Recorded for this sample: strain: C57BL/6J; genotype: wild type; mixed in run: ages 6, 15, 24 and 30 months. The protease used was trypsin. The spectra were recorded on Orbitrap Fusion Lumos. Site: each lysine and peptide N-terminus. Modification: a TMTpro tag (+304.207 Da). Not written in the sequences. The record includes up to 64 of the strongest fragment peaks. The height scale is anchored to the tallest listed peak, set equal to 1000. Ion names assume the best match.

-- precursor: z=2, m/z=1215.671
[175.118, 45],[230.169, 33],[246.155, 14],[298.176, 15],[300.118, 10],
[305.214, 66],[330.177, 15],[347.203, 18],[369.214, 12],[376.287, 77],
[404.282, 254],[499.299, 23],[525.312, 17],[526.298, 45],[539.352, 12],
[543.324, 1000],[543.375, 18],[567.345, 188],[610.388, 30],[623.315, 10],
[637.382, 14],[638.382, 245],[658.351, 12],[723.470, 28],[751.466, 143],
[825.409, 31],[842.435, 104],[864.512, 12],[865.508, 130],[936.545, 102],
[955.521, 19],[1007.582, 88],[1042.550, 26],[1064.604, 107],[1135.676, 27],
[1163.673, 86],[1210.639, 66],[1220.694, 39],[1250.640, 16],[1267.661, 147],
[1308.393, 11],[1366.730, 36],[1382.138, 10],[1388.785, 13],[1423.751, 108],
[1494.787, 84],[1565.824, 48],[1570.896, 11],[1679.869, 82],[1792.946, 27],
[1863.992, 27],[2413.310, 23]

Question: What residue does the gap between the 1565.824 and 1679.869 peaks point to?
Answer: The match is asparagine (N): gap 114.045, residue mass 114.043.

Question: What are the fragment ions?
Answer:
y1	175.118
y2	246.155
y3	347.203
y5	543.324
y6	658.351
y8	842.435
y9	955.521
y10	1042.550
y12	1210.639
y13	1267.661
y14	1366.730
y15	1423.751
y16	1494.787
y17	1565.824
y18	1679.869
y19	1792.946
y20	1863.992
b1	404.282
b2	567.345
b3	638.382
b4	751.466
b5	865.508
b6	936.545
b7	1007.582
b8	1064.604
b9	1163.673
b10	1220.694
b12	1388.785
y3-NH3	330.177
y5-H2O	525.312
y5-NH3	526.298
y8-NH3	825.409
y13-NH3	1250.640
b14-H2O	1570.896
a1	376.287
a2	539.352
a3	610.388
a4	723.470
a9	1135.676
int(SLP)	298.176
int(PSD)	300.118
int(PASL)	369.214
cleaved tag	305.214

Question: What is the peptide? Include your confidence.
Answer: VYAINAAGVGPASLPSDPVTAR - almost certain, 99%

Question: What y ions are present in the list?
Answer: y1, y2, y3, y5, y6, y8, y9, y10, y12, y13, y14, y15, y16, y17, y18, y19 and y20.

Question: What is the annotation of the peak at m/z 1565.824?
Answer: At m/z 1565.824: y17, corresponding to the last 17 residues (AAGVGPASLPSDPVTAR), charge 1+.

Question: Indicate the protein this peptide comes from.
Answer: Titin (Ttn, A2ASS6), residues 18184 to 18205.

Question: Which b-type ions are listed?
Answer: b1, b2, b3, b4, b5, b6, b7, b8, b9, b10 and b12.